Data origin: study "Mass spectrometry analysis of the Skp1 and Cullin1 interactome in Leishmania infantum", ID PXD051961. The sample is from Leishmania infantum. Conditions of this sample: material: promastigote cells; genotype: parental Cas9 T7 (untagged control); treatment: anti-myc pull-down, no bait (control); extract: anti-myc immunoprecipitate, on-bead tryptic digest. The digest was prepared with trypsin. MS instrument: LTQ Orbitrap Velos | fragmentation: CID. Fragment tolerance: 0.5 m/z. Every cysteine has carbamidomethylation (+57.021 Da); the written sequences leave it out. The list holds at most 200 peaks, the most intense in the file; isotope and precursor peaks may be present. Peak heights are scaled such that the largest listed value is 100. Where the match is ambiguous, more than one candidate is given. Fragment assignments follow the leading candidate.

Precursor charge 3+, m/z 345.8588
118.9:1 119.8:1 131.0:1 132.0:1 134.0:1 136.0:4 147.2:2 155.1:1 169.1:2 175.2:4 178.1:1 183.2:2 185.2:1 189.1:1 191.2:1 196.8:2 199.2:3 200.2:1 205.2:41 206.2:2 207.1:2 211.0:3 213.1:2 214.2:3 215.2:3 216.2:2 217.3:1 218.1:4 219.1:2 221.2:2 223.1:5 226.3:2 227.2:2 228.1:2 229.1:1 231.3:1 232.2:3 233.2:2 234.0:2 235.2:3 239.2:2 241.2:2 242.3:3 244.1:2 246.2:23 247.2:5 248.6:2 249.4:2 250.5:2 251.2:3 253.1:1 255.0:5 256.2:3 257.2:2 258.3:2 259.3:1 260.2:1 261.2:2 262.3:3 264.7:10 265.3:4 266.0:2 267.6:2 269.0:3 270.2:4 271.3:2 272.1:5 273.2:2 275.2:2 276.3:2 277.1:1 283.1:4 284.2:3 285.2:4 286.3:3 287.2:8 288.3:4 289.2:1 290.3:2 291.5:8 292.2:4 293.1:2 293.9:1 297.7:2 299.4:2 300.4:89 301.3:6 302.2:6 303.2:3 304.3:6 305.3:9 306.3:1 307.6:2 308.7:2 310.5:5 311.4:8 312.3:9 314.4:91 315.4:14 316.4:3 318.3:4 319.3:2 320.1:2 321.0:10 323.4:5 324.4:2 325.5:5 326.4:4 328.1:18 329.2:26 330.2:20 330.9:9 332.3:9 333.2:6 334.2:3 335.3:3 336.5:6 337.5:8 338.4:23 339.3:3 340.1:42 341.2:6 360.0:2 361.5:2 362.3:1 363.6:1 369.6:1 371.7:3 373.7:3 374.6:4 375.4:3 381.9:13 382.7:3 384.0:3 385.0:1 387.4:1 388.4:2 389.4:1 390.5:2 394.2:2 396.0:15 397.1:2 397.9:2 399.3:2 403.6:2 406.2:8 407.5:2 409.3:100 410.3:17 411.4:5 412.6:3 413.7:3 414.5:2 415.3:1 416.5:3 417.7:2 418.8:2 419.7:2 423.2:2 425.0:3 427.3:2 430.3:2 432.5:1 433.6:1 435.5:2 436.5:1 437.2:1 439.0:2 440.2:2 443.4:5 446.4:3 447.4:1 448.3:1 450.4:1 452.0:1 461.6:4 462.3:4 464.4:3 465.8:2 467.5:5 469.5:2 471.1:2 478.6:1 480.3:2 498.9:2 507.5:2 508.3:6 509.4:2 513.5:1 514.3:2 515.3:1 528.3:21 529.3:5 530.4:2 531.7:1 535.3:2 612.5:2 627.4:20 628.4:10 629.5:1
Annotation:
205.2: y3++
246.2: y2
264.7: b4++
270.2: b2
305.3: b5-H2O++
314.4: b5++
340.1: precursor-H2O+++
396.0: b6++
399.3: b3
409.3: y3
410.3: y3 13C
508.3: y4
509.4: y4 13C
528.3: b4
529.3: b4 13C
627.4: b5
628.4: b5 13C
Peptide candidates:
1. LREEVYAR (99%)
PTMs: none
Precursor mass error: +3.5 ppm
Share of listed intensity explained: 38%
Cleavages seen: 5 of 7
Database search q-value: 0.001